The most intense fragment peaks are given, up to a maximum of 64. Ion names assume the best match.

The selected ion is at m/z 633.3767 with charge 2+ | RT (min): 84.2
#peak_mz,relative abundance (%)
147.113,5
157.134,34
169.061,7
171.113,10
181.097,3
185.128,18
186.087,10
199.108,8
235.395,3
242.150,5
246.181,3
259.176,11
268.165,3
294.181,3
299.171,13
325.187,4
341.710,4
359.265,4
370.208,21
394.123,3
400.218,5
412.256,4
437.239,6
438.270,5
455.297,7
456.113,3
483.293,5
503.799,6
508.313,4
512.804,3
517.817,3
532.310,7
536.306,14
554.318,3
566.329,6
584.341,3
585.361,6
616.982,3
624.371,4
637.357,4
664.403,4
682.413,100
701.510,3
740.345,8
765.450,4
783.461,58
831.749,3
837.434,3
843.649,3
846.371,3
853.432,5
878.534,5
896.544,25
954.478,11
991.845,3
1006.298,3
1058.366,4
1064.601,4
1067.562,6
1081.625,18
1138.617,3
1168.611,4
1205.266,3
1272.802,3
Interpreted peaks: 147.113 y1 +K, 246.181 y2 +V, 359.265 y3 +I, 585.361 y5 +PE, 682.413 y6 +P, 341.710 y6^2, 783.461 y7 +T, 896.544 y8 +L, 512.804 y9^2 +Q, 1081.625 y10 +G, 185.128 b2 +AL, 242.150 b3 +G, 370.208 b4 +Q, 483.293 b5 +L, 584.341 b6 +T, 664.403 y6-18, 765.450 y7-18, 878.534 y8-18, 503.799 y9-18^2, 1064.601 y10-17, 532.310 y10-18^2, 566.329 b6-18, 157.134 a2, 455.297 a5, 624.371 precursor-18^2, 171.113 internal-LG, 181.097 internal-TP-18, 186.087 internal-GQ, 199.108 internal-TP, 299.171 internal-LGQ, 400.218 internal-GQLT, 412.256 internal-LGQL, 437.239 internal-PPEI, 536.306 internal-PPEIV
Ranked matches:
1) ALGQLTPPEIVK: 0.99
Molecular formula: C58H100N14O17
Theoretical neutral mass: 1264.7391 Da
Precursor mass error: -0.2 ppm
Share of listed intensity explained: 77%
Cleavages seen: 9 of 11
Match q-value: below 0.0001
Source protein: phosphopyruvate hydratase (CHLRE_12g513200v5, A8JH98)
Residues: 38-49
Neutral mass: 1264.739 Da

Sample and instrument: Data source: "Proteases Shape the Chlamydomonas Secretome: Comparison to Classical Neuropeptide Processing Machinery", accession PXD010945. The sample analysed here came from Chlamydomonas reinhardtii. Soluble secretome of mating Chlamydomonas reinhardtii gametes (plus and minus mixed) was analysed to find proteases and cleaved extracellular matrix proteins such as pherophorins. Proteins were fractionated by SDS-PAGE gel slices and identified by LC-MS/MS. Runs are replicate secretome preparations without a comparison between conditions. The sample: material: soluble secretome of mating gametes; extract: SDS-PAGE gel slice, tryptic digest. The proteins were cleaved with trypsin. Run on Orbitrap Fusion.